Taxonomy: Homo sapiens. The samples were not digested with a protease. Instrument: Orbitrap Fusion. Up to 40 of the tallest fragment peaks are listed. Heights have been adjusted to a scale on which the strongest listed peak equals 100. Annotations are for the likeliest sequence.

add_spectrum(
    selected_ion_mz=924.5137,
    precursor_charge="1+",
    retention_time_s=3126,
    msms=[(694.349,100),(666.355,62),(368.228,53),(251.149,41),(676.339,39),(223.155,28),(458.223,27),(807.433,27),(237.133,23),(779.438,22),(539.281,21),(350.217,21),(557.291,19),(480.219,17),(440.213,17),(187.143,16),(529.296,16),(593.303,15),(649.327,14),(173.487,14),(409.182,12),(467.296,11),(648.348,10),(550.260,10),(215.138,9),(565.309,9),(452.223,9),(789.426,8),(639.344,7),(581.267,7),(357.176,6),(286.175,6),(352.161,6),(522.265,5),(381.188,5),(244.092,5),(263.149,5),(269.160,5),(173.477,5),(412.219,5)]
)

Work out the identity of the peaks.
694.349 b7
666.355 a7
368.228 y3
251.149 int(HI)
676.339 b7-H2O
223.155 int(HI-CO)
458.223 b5
807.433 b8
237.133 int(VH)
779.438 a8
539.281 b6-H2O
350.217 y3-H2O
557.291 b6
440.213 b5-H2O
187.143 a2
529.296 a6
409.182 int(GDVH)
467.296 y4
215.138 b2
789.426 b8-H2O
639.344 y6
357.176 int(LAGD)
286.175 b3
352.161 int(DVH)
244.092 int(AGD)

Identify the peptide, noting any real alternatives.
TLAGDVHIV
Estimated confidence: high